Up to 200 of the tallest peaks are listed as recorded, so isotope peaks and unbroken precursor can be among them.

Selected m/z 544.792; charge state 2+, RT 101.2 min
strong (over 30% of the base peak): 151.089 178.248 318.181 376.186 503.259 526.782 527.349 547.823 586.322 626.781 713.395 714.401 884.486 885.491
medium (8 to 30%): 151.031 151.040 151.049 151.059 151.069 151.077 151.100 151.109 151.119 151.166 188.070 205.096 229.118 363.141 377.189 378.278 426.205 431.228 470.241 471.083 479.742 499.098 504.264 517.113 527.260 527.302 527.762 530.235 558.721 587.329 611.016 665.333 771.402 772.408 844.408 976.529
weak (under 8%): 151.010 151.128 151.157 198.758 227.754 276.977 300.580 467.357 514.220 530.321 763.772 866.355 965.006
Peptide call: VEFPIGQIW
ID confidence: secure, 99%
PTMs: none
Chemical formula: C54H77N11O13
Cleavages seen: 5 of 8
From protein: von Willebrand factor C and EGF domain-containing protein (VWCE, Q96DN2)
Order taken from the database: V1-E2, P4-I5, G6-Q7
Assigned peaks:
- 205.096: y1+
- 229.118: b2+
- 318.181: y2+
- 376.186: b3+
- 377.189: b3+ isotope
- 503.259: y4+
- 504.264: y4+ isotope
- 586.322: b5+
- 587.329: b5+ isotope
- 713.395: y6+
- 714.401: y6+ isotope
- 771.402: b7+
- 772.408: b7+ isotope
- 884.486: b8+
- 885.491: b8+ isotope

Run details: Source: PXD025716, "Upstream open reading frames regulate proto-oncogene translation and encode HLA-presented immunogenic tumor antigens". Sample from Homo sapiens. No protease step here; the peptides were measured undigested. Spectra were acquired by CID fragmentation.